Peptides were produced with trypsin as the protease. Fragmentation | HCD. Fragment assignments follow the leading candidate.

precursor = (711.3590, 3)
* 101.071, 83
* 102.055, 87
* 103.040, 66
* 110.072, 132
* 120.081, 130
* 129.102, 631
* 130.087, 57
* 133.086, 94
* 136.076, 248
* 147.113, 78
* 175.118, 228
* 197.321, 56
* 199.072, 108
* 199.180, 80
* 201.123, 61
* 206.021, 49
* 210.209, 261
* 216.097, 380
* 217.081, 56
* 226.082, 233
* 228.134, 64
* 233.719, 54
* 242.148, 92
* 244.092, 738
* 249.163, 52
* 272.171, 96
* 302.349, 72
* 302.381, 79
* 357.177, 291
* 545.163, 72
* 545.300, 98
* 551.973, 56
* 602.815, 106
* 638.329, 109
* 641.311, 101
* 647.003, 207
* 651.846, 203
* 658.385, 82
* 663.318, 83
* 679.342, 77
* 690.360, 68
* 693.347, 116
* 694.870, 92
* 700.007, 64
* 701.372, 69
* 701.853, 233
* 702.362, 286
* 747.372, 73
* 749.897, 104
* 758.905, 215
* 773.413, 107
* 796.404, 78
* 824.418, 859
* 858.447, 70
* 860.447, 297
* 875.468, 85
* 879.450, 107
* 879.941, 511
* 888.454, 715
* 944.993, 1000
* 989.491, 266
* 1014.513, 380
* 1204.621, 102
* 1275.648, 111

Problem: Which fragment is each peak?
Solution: 944.993: y(16)++, 824.418: y(14)++, 244.092: b(2), 888.454: y(15)++, 879.941: y(15)-NH3++, 216.097: a(2), 860.447: y(7), 357.177: b(3), 989.491: y(8), 226.082: b(2)-H2O, 175.118: y(1), 758.905: y(13)++, 1275.648: y(11), 638.329: y(11)++, 199.072: int(ES-H2O), 879.450: y(15)-H2O++, 773.413: y(6), 602.815: y(10)++, 749.897: y(13)-H2O++, 1204.621: y(10), 545.300: y(4), 242.148: int(LQ), 694.870: y(12)++, 102.055: imm. E, 101.071: imm. Q, 658.385: y(5), 217.081: int(ES)

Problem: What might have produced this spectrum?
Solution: NELQMQLASKESDIEQLR [99%]

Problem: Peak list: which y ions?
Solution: y1, y4, y5, y6, y7, y8, y10, y11, y12, y13, y14, y15 and y16.

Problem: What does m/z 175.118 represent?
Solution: m/z 175.118 is labelled y(1), which refers to the last residue (R), charge 1+.

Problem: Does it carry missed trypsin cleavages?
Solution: Missed cleavages: 1; C-terminal to K10.